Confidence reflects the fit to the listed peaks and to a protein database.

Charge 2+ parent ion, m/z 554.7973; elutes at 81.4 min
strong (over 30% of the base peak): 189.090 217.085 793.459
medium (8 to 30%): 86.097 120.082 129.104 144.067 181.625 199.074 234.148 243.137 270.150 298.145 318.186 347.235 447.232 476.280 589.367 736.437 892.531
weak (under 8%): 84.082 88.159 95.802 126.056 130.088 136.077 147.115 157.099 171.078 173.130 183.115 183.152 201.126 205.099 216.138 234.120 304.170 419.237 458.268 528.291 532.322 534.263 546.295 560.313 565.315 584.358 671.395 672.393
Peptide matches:
1) DTVGFLEISK 99%
Molecular formula: C50H81N11O17
Precursor mass error: -1.0 ppm
Intensity explained: 82%
Protein match: (thale cress) hypothetical protein (At2g35605, A0A178VYP2)
Residues: 90-99
Neutral mass: 1107.580 Da
Stretches of unproven order: D1-T2
Marked peaks:
imm. K-NH3 84.082
imm. L/I 86.097
imm. F 120.082
y1-H2O 129.104
y1-NH3 130.088
y1 147.115
int VG 157.099
int TV-CO 173.130
int TV-H2O 183.115
a2 189.090
b2-H2O 199.074
int TV 201.126
int GF 205.099
y2-H2O 216.138
b2 217.085
y2 234.148
int LE 243.137
b3-H2O 298.145
int VGF 304.170
int GFL 318.186
y3 347.235
int GFLE 447.232
y4-H2O 458.268
y4 476.280
precursor-NH3^2 546.295
y5 589.367
y6 736.437
y7 793.459
y8 892.531

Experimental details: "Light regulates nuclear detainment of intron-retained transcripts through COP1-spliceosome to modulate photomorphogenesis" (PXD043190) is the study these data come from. Organism of origin: Arabidopsis thaliana. Sample details: genotype: DCS3 overexpression (HA tag); treatment: immunoprecipitation bait DCS3 (HA tag). The peptides result from digestion with trypsin. Fragmentation was carried out by HCD, with Orbitrap Fusion as the instrument.